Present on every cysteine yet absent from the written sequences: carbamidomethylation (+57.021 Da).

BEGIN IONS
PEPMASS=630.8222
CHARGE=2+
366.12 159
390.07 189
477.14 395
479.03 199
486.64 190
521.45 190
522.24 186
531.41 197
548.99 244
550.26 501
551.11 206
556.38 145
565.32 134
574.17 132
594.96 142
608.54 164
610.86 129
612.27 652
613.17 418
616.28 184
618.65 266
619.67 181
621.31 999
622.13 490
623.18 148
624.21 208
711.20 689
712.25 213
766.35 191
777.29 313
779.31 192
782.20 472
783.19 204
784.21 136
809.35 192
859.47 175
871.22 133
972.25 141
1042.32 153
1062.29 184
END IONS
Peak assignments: 366.12 -> b3, 390.07 -> y3, 477.14 -> y4, 479.03 -> b4, 550.26 -> b5, 551.11 -> b5 isotope, 624.21 -> y5, 711.20 -> y6, 712.25 -> y6 isotope, 766.35 -> b7-H2O, 782.20 -> y7, 783.19 -> y7 isotope, 871.22 -> b8, 1042.32 -> y9
Assignment: AFFLASFSSQR, probability 99%
PTMs: none
Chemical formula: C59H85N15O16
Calculated monoisotopic mass: 1259.6299 Da
Precursor error: -0.0 ppm
Matched intensity: 37%
Backbone bonds with an ion: 7 of 10
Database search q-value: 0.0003
Protein match: Lipoxygenase (KP509_07G087700, A0A8T2UK21)
Protein positions: 717-727
Taxon: Ceratopteris richardii
Observed mass: 1259.630 Da

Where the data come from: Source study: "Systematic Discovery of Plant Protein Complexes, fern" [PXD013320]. Sample from Ceratopteris richardii. The sample: run type: fraction series; material: frond extract; extract: native extract, size exclusion chromatography. For digestion, trypsin was used. These spectra were measured on Orbitrap Fusion. The fragment scans are low resolution (about ±0.5 m/z).